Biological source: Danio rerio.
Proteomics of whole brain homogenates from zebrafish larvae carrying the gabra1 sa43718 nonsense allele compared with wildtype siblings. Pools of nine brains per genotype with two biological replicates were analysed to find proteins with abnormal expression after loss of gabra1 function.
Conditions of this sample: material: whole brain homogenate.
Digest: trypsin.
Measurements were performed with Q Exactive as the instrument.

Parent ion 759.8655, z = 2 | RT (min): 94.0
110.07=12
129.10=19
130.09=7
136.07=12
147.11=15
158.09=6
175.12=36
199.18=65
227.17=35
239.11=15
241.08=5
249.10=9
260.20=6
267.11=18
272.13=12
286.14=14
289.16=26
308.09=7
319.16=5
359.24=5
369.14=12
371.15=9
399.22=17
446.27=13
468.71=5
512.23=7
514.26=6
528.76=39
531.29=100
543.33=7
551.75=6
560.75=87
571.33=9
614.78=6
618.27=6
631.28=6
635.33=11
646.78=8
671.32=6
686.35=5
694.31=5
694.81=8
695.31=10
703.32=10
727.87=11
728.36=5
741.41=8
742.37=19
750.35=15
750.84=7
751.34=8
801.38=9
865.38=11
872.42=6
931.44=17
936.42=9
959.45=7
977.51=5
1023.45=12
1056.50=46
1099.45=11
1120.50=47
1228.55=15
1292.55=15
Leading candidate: ILGDPSADDM(+15.99)ANKR (98%)
Elemental formula: C61H103N19O24S | Mass error: +1.3 ppm | Matched intensity: 60% | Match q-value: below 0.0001 | From protein: Fast skeletal muscle myosin light polypeptide 3 (mylz3, Q9I8U7) | Location: 52-65 | Organism: Danio rerio | Order taken from the database: M10-K13
Assignments:
- 175.12: y1
- 635.33: y5
- 750.35: y6
- 865.38: y7
- 936.42: y8
- 468.71: y8++
- 1023.45: y9
- 512.23: y9++
- 1120.50: y10
- 560.75: y10++
- 618.27: y11++
- 1292.55: y12
- 646.78: y12++
- 703.32: y13++
- 227.17: b2
- 399.22: b4
- 158.09: y1-NH3
- 571.33: y5-CH4SO
- 872.42: y8-CH4SO
- 959.45: y9-CH4SO
- 1056.50: y10-CH4SO
- 528.76: y10-CH4SO++
- 551.75: y10-H2O++
- 1228.55: y12-CH4SO
- 614.78: y12-CH4SO++
- 671.32: y13-CH4SO++
- 694.31: y13-H2O++
- 694.81: y13-NH3++
- 199.18: a2
- 727.87: p-CH4SO++
- 751.34: p-NH3++
- 286.14: LGD internal
- 371.15: DPSA internal
- 695.31: y13-NH3++ M+1